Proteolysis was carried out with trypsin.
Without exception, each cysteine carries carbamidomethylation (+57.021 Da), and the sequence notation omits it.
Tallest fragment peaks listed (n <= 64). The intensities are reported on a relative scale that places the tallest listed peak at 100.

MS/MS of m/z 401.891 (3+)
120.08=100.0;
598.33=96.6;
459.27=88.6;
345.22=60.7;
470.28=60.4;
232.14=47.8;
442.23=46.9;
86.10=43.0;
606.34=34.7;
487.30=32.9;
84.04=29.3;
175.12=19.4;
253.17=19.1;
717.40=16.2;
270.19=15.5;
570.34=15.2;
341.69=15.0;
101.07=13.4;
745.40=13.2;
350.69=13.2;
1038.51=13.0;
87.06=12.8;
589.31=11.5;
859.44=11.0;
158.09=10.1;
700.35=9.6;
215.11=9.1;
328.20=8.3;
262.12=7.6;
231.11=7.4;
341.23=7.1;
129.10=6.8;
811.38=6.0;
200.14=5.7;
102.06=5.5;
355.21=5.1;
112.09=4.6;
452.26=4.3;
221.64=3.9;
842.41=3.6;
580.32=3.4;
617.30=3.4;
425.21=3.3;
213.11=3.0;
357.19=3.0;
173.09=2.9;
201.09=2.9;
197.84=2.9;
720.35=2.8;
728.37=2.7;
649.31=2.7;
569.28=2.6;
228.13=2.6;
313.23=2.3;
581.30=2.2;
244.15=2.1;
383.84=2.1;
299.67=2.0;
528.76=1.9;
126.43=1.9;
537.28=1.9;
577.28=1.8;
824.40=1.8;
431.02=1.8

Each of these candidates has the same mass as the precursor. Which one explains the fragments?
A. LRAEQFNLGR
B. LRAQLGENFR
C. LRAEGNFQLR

Option A.

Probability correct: 99%
Peak annotations: 84.04 imm(E-H2O) | 86.10 imm(L/I) | 87.06 imm(N) | 101.07 imm(Q) | 102.06 imm(E) | 112.09 imm(R-NH3) | 120.08 imm(F) | 158.09 y1-NH3 | 173.09 int(AE-CO) | 175.12 y1 | 200.14 int(NL-CO) | 201.09 int(AE) | 215.11 y2-NH3 | 228.13 int(NL) | 232.14 y2 | 253.17 b2-NH3 | 262.12 int(FN) | 270.19 b2 | 299.67 b5(2+) | 313.23 a3 | 328.20 y3-NH3 | 341.23 b3 | 345.22 y3 | 357.19 int(RAE) | 442.23 y4-NH3 | 452.26 b4-H2O | 459.27 y4 | 470.28 b4 | 537.28 y9-NH3(2+) | 570.34 a5 | 580.32 b5-H2O | 581.30 b5-NH3 | 589.31 y5-NH3 | 598.33 b5 | 606.34 y5 | 717.40 a6 | 728.37 b6-NH3 | 745.40 b6 | 842.41 b7-NH3 | 859.44 b7